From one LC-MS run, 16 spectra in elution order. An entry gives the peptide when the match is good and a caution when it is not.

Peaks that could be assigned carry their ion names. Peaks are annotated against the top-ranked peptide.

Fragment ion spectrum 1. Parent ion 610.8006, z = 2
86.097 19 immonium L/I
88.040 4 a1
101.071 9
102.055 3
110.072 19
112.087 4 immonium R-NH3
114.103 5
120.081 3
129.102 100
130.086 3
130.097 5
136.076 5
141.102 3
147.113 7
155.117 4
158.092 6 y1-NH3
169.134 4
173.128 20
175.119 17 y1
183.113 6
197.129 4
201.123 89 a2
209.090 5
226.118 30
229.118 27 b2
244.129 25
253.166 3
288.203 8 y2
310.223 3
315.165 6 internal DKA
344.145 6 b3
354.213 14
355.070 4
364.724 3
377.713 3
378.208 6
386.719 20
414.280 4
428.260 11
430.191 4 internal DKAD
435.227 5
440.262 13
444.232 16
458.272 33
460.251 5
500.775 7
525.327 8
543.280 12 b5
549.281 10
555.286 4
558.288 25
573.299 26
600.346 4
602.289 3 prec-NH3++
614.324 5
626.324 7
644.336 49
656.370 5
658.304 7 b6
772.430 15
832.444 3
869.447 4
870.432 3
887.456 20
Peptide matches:
  DLDKADSM[Carbamidomethyl]IR	likely

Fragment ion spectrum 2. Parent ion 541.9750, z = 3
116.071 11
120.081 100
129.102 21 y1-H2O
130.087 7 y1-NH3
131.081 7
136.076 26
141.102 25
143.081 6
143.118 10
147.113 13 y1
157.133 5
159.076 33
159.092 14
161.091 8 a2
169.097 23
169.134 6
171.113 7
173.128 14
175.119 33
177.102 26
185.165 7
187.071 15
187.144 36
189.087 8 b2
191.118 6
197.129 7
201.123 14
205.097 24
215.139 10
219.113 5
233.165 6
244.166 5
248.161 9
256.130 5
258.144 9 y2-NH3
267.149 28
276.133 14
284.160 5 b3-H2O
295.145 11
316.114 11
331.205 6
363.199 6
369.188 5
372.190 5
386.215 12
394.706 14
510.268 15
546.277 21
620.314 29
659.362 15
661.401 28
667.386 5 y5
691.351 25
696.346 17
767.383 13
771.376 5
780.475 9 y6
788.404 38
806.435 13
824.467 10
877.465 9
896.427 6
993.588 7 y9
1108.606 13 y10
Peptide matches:
  STITLDGGVLVH[Carbamidomethyl]VQK	toss-up

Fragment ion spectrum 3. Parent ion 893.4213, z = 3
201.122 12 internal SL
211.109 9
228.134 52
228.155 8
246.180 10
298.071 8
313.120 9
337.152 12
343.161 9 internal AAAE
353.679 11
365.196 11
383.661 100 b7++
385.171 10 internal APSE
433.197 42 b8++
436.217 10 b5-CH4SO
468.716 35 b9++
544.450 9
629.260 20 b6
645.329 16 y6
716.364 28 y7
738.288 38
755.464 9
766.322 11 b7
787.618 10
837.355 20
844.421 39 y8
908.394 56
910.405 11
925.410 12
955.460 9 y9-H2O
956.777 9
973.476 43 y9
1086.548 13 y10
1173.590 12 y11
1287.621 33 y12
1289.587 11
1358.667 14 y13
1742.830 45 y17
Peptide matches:
  M[Oxidation]AE[Dehydrated]IGEHVAPSEAANSLEQAQAAAER	long shot
  M[Oxidation]AEIGE[Dehydrated]HVAPSEAANSLEQAQAAAER	long shot

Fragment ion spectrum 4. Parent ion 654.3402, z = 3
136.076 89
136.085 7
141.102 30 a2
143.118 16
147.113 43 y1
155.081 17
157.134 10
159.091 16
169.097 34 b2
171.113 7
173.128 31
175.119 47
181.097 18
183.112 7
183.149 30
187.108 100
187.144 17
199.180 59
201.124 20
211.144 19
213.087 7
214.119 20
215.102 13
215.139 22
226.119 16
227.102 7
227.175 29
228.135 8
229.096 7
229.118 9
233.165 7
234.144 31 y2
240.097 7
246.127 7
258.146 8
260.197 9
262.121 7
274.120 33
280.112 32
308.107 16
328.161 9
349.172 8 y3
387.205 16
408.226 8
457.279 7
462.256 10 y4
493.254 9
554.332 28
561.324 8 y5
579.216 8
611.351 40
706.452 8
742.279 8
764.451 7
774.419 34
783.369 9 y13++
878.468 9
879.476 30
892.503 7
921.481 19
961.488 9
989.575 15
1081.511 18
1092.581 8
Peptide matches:
  APLIC[Carbamidomethyl]TKEEVEEVLDSK via the M+1 peak	very likely
Modifications: carbamidomethylation on C5
Molecular formula: C84H142N20O31S
Share of listed intensity explained: 14%
Species: Homo sapiens

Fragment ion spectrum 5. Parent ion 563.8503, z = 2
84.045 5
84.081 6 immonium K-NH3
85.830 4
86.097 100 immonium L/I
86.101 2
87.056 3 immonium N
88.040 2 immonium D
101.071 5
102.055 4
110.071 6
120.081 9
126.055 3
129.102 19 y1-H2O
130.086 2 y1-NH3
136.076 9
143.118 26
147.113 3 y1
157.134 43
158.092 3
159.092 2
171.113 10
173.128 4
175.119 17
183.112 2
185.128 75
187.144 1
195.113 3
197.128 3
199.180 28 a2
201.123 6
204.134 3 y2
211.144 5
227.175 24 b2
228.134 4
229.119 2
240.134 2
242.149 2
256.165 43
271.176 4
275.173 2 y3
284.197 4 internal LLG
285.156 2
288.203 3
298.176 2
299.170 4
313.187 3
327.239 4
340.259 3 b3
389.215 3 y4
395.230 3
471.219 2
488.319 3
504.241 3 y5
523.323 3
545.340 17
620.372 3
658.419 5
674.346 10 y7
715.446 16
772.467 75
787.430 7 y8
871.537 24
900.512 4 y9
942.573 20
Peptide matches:
  ILLLGLDNAGK	very likely
Modifications: none
Molecular formula: C51H91N13O15
Precursor mass error: +9.1 ppm
Share of listed intensity explained: 31%
Probable second peptide in the scan: ALAVGGLGSIIR [z=2] - y1 = 175.119, b2 = 185.128, b3 = 256.165, y2 = 288.203, y4 = 488.319, y5 = 545.340, y6 = 658.419, y7 = 715.446, y8 = 772.467, y9 = 871.537, y10 = 942.573

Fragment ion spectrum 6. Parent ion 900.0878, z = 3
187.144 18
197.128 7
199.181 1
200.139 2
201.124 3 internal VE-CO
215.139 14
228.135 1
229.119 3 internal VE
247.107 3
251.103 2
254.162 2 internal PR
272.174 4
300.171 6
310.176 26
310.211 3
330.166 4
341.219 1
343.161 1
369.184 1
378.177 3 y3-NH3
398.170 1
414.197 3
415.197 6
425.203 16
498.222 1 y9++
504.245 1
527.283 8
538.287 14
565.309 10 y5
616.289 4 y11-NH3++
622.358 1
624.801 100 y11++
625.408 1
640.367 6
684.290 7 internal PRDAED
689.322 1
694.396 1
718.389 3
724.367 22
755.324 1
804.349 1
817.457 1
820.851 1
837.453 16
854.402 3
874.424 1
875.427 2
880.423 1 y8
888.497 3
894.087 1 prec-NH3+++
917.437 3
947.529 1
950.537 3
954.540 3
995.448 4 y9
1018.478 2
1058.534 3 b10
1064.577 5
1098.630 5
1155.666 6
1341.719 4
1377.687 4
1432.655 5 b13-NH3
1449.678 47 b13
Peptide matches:
  RGGPPFAFVEFEDPRDAEDAVYGR via the M+1 peak	toss-up

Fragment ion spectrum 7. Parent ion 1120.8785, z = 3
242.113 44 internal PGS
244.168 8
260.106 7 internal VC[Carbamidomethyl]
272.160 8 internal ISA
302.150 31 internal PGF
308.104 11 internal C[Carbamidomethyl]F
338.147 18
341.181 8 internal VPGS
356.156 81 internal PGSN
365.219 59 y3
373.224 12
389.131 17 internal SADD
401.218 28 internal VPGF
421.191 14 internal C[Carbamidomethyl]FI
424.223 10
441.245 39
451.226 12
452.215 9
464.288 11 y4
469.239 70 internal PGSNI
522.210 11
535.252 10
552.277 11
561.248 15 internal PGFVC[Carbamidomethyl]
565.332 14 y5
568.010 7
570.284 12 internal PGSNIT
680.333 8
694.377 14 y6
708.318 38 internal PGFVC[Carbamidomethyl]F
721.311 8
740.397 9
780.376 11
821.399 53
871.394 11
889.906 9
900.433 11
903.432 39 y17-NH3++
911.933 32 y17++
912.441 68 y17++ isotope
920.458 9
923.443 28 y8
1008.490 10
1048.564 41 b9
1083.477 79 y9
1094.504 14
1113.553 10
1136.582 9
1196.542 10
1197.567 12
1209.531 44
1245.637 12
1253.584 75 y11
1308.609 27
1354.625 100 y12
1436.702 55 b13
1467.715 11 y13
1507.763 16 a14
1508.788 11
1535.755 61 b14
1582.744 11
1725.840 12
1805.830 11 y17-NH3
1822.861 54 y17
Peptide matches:
  KVPGFVC[Carbamidomethyl]FISADDVPGSNITGIC[Carbamidomethyl]NDETVFAK via the M+3 peak	very likely
Modifications: carbamidomethylation on C7 and carbamidomethylation on C23
Molecular formula: C148H229N37O48S2
Share of listed intensity explained: 72%
Species: Homo sapiens

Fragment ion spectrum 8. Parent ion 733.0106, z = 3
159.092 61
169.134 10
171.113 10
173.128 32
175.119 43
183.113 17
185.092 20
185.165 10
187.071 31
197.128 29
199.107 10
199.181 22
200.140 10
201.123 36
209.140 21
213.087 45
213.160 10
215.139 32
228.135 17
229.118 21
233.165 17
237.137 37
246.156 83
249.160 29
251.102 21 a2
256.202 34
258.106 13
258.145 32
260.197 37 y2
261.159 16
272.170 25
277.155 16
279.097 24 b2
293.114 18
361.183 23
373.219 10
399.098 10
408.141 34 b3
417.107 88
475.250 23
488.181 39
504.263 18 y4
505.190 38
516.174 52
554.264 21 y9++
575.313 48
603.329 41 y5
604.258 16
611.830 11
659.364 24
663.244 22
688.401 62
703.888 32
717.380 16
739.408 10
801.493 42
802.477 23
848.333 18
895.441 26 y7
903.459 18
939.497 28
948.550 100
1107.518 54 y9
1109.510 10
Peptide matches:
  YDEYGFLTVPDYEVEDLK via the M+2 peak	very likely
Modifications: none
Molecular formula: C102H143N19O35
Share of listed intensity explained: 15%
Species: Homo sapiens

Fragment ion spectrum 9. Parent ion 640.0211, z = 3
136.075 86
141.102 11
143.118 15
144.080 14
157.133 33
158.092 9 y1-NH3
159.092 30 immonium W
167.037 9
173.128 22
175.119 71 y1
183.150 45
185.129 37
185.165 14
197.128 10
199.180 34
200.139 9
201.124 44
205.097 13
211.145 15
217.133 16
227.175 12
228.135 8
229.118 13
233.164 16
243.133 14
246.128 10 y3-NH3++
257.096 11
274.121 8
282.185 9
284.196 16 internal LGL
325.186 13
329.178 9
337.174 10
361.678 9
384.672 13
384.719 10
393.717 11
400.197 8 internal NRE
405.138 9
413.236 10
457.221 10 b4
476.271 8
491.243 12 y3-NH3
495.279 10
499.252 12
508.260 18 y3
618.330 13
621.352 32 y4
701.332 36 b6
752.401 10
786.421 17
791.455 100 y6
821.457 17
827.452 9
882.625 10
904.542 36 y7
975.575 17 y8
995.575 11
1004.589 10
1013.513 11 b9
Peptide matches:
  GNREPFLQALGLLWFR via the M+1 peak	near certain
Modifications: none
Molecular formula: C91H137N25O21
Share of listed intensity explained: 36%

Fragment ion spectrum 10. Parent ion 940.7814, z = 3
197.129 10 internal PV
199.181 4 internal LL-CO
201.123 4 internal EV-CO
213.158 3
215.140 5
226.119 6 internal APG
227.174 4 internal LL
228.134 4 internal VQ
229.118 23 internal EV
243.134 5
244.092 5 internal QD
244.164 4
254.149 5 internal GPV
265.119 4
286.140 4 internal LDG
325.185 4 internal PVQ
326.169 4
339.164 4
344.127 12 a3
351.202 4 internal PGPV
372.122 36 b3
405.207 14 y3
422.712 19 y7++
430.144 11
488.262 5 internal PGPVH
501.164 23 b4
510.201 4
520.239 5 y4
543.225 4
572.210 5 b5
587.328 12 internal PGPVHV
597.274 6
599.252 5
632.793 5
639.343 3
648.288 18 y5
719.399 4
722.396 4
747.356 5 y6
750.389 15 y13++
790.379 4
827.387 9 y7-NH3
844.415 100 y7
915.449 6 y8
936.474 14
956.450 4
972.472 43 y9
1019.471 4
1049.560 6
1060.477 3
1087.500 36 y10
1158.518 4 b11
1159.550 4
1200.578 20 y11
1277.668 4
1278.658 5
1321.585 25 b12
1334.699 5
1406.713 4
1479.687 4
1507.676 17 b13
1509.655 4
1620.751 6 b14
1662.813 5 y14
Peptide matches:
  C[Pyro-carbamidomethyl]EVEAPGPVHVYWLLDGAPVQDTER	likely

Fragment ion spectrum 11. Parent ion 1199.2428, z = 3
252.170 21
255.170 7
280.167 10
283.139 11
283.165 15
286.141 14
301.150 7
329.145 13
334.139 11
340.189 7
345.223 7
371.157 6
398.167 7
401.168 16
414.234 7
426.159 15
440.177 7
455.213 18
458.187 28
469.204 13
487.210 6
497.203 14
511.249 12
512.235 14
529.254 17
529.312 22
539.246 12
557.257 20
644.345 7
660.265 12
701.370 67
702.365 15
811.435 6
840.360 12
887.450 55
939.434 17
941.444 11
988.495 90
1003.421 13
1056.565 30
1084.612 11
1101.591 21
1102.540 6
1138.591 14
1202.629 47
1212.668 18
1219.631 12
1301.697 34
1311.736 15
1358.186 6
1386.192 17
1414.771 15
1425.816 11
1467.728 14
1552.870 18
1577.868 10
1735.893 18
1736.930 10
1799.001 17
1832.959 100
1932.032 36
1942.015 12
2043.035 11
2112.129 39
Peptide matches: unidentified

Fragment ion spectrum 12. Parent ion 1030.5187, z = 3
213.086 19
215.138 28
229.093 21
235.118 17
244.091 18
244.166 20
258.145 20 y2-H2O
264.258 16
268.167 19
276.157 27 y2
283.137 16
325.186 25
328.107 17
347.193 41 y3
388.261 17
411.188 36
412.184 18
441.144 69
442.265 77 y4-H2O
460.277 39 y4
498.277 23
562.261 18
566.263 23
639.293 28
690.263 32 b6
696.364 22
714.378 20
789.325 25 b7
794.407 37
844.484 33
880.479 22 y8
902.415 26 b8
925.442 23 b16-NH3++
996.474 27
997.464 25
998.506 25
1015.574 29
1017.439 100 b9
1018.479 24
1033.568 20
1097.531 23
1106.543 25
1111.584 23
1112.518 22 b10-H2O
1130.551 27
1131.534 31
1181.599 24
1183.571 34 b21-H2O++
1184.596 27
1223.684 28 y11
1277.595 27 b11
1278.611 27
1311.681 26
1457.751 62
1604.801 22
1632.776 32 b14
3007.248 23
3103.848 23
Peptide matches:
  M[Oxidation]AS[Dehydrated]C[Carbamidomethyl]LEVLDLFLNQPHMVLSSFVLAEK	long shot
  M[Oxidation]ASC[Carbamidomethyl]LE[Dehydrated]VLDLFLNQPHMVLSSFVLAEK	long shot

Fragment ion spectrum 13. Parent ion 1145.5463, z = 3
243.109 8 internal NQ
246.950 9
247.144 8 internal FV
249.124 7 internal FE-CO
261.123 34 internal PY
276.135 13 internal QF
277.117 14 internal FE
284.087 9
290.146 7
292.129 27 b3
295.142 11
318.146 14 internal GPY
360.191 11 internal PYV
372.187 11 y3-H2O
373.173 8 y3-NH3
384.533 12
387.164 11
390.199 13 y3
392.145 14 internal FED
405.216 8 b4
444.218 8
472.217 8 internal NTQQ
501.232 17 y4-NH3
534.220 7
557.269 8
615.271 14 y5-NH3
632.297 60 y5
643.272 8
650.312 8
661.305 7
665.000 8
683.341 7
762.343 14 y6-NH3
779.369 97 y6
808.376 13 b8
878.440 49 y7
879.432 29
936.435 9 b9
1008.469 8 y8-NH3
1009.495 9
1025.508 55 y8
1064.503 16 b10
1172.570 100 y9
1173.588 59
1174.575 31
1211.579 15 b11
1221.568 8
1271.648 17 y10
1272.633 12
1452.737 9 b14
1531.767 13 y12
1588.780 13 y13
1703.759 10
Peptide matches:
  AGYLSTNTQQFVAAFEDGPYVFFVFNQQDK via the M+3 peak	near certain
Modifications: none
Molecular formula: C160H223N37O48
Share of listed intensity explained: 72%
Species: Homo sapiens

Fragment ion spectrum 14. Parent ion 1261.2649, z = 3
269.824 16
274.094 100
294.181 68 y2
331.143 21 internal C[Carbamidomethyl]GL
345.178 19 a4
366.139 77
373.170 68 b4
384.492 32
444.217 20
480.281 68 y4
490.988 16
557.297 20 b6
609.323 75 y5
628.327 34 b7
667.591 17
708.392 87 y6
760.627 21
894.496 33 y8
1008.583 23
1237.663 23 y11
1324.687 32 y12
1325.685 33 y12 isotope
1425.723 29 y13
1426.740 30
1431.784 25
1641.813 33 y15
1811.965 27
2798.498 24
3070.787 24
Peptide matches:
  GSEVIAAGMVVNDWC[Carbamidomethyl]AFC[Carbamidomethyl]GLDTTSTELSVVESVFK via the M+3 peak	very likely
Modifications: carbamidomethylation on C15 and carbamidomethylation on C18
Molecular formula: C164H256N40O56S3
Share of listed intensity explained: 59%
Species: Homo sapiens

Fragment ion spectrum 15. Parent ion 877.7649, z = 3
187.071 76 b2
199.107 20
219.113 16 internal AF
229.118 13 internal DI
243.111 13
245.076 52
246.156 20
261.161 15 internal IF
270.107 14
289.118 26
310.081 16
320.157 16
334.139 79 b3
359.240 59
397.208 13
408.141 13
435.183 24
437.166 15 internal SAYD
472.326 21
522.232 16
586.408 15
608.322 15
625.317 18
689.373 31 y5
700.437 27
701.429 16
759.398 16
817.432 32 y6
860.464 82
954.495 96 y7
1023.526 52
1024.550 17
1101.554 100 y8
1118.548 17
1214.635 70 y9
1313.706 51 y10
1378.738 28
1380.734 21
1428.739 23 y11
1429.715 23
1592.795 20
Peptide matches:
  DAFATDIFSAYDVLFHQWLQSR via the M+1 peak	very likely
Modifications: none
Molecular formula: C123H172N30O35
Share of listed intensity explained: 47%
Species: Homo sapiens

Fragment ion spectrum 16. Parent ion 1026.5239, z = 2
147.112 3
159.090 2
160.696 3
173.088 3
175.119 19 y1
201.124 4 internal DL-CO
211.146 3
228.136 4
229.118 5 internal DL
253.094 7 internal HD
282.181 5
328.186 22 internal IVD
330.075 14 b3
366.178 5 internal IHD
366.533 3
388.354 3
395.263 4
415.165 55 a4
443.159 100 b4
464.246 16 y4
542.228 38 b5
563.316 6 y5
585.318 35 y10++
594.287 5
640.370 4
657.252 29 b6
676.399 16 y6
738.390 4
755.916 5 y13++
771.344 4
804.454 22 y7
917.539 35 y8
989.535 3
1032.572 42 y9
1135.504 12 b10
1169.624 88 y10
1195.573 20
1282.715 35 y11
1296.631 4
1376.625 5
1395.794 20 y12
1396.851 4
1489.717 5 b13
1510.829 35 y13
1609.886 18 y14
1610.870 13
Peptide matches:
  C[Pyro-carbamidomethyl]DAIVDLIHDIQIVSTTR	likely

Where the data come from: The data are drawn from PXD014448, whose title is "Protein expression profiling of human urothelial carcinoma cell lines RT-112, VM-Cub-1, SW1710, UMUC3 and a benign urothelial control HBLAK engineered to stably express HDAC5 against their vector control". Derived from Homo sapiens. The study examines how stable lentiviral overexpression of HDAC5 changes the proteome of four urothelial carcinoma cell lines (RT112, VM-Cub-1, SW1710, UM-UC-3), each compared with its vector-only control. A benign immortalized urothelial cell line (HBLAK) with vector only was included as a non-cancerous reference. Recorded for this sample: strain: RT-112; material: cultured cells; genotype: empty vector control; health: urothelial carcinoma; medium: DMEM GlutaMAX with 10% fetal calf serum. Protease used: trypsin. Peptides were fragmented with HCD and the spectra were recorded on Q Exactive.